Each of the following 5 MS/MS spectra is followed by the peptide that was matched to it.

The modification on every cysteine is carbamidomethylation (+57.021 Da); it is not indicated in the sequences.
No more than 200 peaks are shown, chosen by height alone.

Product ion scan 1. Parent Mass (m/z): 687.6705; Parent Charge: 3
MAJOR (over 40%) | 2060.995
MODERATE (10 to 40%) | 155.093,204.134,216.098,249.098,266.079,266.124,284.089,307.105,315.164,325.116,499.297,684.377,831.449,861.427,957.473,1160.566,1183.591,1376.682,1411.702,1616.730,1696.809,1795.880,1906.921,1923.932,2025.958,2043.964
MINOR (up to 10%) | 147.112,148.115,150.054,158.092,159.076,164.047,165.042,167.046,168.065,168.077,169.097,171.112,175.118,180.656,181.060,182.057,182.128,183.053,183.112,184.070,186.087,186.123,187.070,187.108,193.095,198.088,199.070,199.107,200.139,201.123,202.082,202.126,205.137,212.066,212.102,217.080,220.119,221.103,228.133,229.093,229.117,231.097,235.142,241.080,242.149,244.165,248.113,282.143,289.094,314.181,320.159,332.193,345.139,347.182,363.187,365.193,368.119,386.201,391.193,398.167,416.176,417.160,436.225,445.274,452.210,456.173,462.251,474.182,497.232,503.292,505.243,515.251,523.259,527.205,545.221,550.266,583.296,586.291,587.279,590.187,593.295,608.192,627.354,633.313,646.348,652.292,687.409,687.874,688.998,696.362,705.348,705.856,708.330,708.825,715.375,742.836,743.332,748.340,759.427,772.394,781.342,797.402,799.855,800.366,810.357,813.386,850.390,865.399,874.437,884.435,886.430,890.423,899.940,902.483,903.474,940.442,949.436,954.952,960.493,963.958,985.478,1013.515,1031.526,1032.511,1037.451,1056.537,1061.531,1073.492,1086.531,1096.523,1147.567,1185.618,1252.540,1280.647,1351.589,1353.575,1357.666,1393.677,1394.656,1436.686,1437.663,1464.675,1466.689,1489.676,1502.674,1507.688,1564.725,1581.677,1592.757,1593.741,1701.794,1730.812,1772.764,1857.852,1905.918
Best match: HQVASEESYRDLSNIQGK (very high)
Modifications: none; Chemical formula: C86H137N27O32; Monoisotopic mass: 2059.9923 Da; Mass error: -1.3 ppm; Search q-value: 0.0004; Source protein: Spectrin beta chain (NEMVEDRAFT_v1g165235, A7S1C0); Location: 1275-1292; Stretches of unproven order: S8-D11
Assigned peaks: 147.112: y1, 148.115: y1 13C, 186.123: y2-H2O, 187.108: y2-NH3, 204.134: y2, 205.137: y2 13C, 248.113: b2-H2O, 249.098: b2-NH3, 266.124: b2, 314.181: y3-H2O, 315.164: y3-NH3, 332.193: y3, 347.182: b3-H2O, 365.193: b3, 386.201: internal-QVAS, 417.160: internal-ASEE, 436.225: b4, 445.274: y4, 505.243: b5-H2O, 523.259: b5, 646.348: y6, 652.292: b6, 696.362: y12-H2O++, 705.348: y12++, 705.856: y12++ 13C, 708.330: b12++, 742.836: b13-H2O++, 743.332: b13-H2O++ 13C, 759.427: y7, 781.342: b7, 799.855: b14-H2O++, 800.366: b14-NH3++, 813.386: y14++, 865.399: b15++, 949.436: b17-NH3++, 1013.515: y9-NH3, 1280.647: y11, 1502.674: b13, 1616.730: b14, 1696.809: y15, 1795.880: y16, 1857.852: b16, 1905.918: y17-H2O, 1906.921: y17-NH3, 1923.932: y17, 2060.995: p

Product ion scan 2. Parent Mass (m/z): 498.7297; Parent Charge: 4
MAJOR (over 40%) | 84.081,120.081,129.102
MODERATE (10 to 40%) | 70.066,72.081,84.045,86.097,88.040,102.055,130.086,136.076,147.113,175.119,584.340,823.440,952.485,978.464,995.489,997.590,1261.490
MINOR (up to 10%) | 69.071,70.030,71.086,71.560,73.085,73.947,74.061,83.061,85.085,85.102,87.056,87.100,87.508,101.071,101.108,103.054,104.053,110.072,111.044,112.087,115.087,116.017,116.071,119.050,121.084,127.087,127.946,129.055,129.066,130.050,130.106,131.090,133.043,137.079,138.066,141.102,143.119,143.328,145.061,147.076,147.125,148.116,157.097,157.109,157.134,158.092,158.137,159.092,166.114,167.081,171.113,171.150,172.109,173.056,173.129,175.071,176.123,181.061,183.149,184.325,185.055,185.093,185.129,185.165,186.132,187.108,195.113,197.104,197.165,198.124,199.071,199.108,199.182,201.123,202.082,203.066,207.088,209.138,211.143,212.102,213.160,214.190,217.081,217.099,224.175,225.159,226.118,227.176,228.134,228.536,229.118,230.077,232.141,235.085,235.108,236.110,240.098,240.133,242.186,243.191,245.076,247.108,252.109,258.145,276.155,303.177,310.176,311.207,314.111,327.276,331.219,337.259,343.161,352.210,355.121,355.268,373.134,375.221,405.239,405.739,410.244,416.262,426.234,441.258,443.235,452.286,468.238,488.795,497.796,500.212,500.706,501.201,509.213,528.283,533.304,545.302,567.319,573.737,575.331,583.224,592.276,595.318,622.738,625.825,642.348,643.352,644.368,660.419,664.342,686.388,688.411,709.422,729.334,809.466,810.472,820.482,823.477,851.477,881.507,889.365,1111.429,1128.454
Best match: KILNDFDEQCHGCVEK (very high)
Modifications: only the fixed ones; Chemical formula: C83H130N24O29S2; Monoisotopic mass: 1990.8877 Da; Mass error: +1.0 ppm; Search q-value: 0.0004; Source protein: Mesencephalic astrocyte-derived neurotrophic factor homolog (NEMVEDRAFT_v1g84327, A7RKA3); Location: 30-45; Stretches of unproven order: K1-I2, N4-D5, G12-C13
Assigned peaks: 72.081: imm. V, 73.085: imm. V 13C, 74.061: y1++, 84.045: imm. E-H2O, 84.081: imm. K-NH3, 85.085: imm. K-NH3 13C, 86.097: imm. L/I, 87.056: imm. N, 87.100: imm. L/I 13C, 88.040: imm. D, 101.071: imm. Q, 101.108: a1, 102.055: imm. E, 110.072: imm. H, 120.081: imm. F, 121.084: imm. F 13C, 129.102: y1-H2O, 130.086: y1-NH3, 130.106: y1-H2O 13C, 131.090: y1-NH3 13C, 133.043: imm. C(cam), 147.113: y1, 148.116: y1 13C, 199.182: internal-IL-CO, 201.123: internal-VE-CO, 202.082: internal-ND-CO, 214.190: a2, 217.081: internal-DE-CO, 224.175: b2-H2O, 225.159: b2-NH3, 227.176: internal-IL, 228.134: internal-LN, 229.118: internal-VE, 230.077: internal-ND, 242.186: b2, 243.191: b2 13C, 245.076: internal-DE, 258.145: y2-H2O, 276.155: y2, 327.276: a3, 337.259: b3-H2O, 343.161: internal-LND, 355.268: b3, 373.134: internal-DEQ, 375.221: y3, 452.286: b4-NH3, 500.706: y8-NH3++, 509.213: y8++, 567.319: b5-NH3, 573.737: y9++, 584.340: b5, 592.276: y5, 622.738: y10-NH3++, 729.334: y6, 889.365: y7, 1128.454: y9-H2O, 1261.490: y10

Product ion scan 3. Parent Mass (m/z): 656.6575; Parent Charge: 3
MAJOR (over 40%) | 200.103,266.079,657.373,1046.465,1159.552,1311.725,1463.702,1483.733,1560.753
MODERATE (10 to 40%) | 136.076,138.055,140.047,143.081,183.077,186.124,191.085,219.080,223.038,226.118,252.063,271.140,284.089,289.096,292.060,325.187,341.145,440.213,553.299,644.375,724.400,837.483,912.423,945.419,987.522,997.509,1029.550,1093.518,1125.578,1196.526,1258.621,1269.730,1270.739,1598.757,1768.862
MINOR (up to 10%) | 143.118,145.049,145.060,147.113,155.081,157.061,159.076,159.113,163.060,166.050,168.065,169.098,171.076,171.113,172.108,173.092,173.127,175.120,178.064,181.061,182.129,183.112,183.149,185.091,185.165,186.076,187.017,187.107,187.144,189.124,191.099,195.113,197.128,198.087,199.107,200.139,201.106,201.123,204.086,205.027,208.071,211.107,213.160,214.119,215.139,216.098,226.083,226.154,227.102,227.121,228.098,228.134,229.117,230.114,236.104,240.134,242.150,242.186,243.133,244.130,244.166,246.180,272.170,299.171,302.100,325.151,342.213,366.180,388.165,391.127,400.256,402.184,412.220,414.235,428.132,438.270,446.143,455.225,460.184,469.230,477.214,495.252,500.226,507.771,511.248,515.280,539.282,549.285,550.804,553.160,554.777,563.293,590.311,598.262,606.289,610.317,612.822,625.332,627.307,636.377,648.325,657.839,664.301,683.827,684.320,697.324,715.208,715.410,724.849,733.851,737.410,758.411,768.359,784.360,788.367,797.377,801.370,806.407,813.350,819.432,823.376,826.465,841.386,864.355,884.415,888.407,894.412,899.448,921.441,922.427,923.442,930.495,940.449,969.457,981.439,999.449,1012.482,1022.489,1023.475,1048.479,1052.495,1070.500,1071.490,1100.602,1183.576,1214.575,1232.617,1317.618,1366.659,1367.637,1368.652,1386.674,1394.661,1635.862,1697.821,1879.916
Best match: AQAVDPQVITGSHDCTIR (very high)
Modifications: only the fixed ones; Chemical formula: C81H134N26O29S; Monoisotopic mass: 1966.9531 Da; Mass error: -1.2 ppm; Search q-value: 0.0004; Source protein: Pleiotropic regulator 1 (NEMVEDRAFT_v1g247133, A7SSI1); Location: 343-360; Stretches of unproven order: A1-Q2, C15-I17
Assigned peaks: 172.108: a2, 175.120: y1, 183.077: b2-NH3, 186.124: y3-H2O++, 200.103: b2, 201.106: b2 13C, 271.140: b3, 299.171: internal-QAV, 325.187: internal-PQV, 341.145: internal-DPQ, 438.270: internal-PQVI, 440.213: internal-VDPQ, 549.285: y4, 664.301: y5, 733.851: y13-NH3++, 801.370: y6, 888.407: y7, 940.449: y17-NH3++, 945.419: y8, 1046.465: y9, 1159.552: y10, 1258.621: y11, 1368.652: y12-H2O, 1386.674: y12, 1483.733: y13, 1598.757: y14, 1697.821: y15, 1768.862: y16, 1879.916: y17-NH3

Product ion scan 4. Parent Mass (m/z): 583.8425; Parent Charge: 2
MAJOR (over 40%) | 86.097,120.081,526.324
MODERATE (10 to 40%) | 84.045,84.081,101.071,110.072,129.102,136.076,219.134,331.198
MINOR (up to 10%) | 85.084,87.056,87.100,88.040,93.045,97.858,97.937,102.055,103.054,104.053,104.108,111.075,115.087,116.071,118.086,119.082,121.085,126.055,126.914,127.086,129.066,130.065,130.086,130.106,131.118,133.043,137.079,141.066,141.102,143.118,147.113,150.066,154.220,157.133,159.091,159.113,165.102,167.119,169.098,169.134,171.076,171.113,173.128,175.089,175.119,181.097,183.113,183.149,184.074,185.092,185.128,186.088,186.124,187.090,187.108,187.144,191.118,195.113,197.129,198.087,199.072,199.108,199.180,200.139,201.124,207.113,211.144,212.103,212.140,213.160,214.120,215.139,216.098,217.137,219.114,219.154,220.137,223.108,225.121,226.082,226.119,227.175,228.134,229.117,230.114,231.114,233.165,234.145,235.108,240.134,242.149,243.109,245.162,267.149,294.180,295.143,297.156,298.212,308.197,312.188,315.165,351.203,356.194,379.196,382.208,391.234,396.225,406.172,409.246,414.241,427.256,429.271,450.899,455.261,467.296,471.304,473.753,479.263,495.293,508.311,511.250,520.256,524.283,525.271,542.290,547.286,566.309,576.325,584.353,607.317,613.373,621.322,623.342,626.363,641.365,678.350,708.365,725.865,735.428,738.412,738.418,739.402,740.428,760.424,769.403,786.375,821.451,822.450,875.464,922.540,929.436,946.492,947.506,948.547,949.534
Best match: GGLQSVVPPITV (very high)
Modifications: none; Chemical formula: C53H91N13O16; Monoisotopic mass: 1165.6707 Da; Mass error: -0.2 ppm; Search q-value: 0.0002; Source protein: Eukaryotic translation initiation factor 3 subunit M (v1g192238, A7SPX9); Location: 368-379; Stretches of unproven order: G1-L3, S5-V6, P9-I10
Assigned peaks: 84.045: imm. Q-NH3, 86.097: imm. L/I, 87.056: a2, 87.100: imm. L/I 13C, 101.071: imm. Q, 118.086: y1, 200.139: a3, 201.124: y2-H2O, 219.134: y2, 220.137: y2 13C, 228.134: b3, 294.180: internal-VPP, 297.156: internal-QSV-H2O, 308.197: internal-PPI, 315.165: internal-QSV, 356.194: b4, 409.246: internal-PPIT, 429.271: y4, 508.311: y5-H2O, 524.283: b6-H2O, 525.271: b6-NH3, 526.324: y5, 542.290: b6, 623.342: b7-H2O, 641.365: b7, 738.412: b8, 948.547: b10

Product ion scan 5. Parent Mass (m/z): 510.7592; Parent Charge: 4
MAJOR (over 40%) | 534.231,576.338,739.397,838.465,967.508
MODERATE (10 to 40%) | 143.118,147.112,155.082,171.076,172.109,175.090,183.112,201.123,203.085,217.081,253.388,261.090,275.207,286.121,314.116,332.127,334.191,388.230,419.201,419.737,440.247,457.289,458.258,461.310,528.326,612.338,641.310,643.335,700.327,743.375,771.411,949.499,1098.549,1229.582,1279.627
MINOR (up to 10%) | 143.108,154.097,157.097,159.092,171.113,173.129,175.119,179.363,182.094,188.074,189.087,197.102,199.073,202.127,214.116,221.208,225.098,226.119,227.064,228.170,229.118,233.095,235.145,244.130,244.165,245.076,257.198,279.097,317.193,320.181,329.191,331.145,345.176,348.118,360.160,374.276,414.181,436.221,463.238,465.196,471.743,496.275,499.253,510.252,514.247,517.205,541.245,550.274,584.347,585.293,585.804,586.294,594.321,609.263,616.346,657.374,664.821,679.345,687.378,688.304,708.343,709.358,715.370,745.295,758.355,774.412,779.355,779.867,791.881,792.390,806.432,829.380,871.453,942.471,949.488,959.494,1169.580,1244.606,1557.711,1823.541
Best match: TDKLPGMQAMEVYDSVKK (very high)
Modifications: none; Chemical formula: C88H146N22O29S2; Monoisotopic mass: 2039.0067 Da; Mass error: +0.5 ppm; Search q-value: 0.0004; Source protein: E1 ubiquitin-activating enzyme (NEMVEDRAFT_v1g129964, A7SSG6); Location: 626-643; Stretches of unproven order: T1-D2, P5-G6
Assigned peaks: 147.112: y1, 155.082: internal-PG, 175.090: internal-AM-CO, 189.087: a2, 199.073: b2-H2O, 201.123: internal-EV-CO, 202.127: internal-EV-CO 13C, 203.085: internal-AM, 217.081: b2, 228.170: internal-VK, 229.118: internal-EV, 233.095: internal-ME-CO, 244.130: internal-DK, 257.198: y2-H2O, 261.090: internal-ME, 275.207: y2, 279.097: internal-YD, 286.121: internal-PGM, 314.116: internal-AME-H2O, 331.145: internal-MQA, 332.127: internal-AME, 345.176: b3, 360.160: internal-MEV, 374.276: y3, 414.181: internal-PGMQ, 419.737: y7++, 436.221: b8++, 440.247: b4-H2O, 458.258: b4, 461.310: y4, 465.196: internal-VYDS, 471.743: b9++, 576.338: y5, 585.293: y10++, 594.321: b6-H2O, 612.338: b6, 739.397: y6, 743.375: b7, 791.881: y14++, 792.390: y14++ 13C, 838.465: y7, 942.471: b9, 949.499: y8-H2O, 967.508: y8, 1098.549: y9, 1169.580: y10, 1279.627: y11-H2O

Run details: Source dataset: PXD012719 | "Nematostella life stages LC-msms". Material from Nematostella vectensis was analysed. Proteins were subjected to digestion with trypsin. Instrument used: Q Exactive. Peaks come from MaxQuant's processed lists, in which most multiply charged fragments are given as 1+.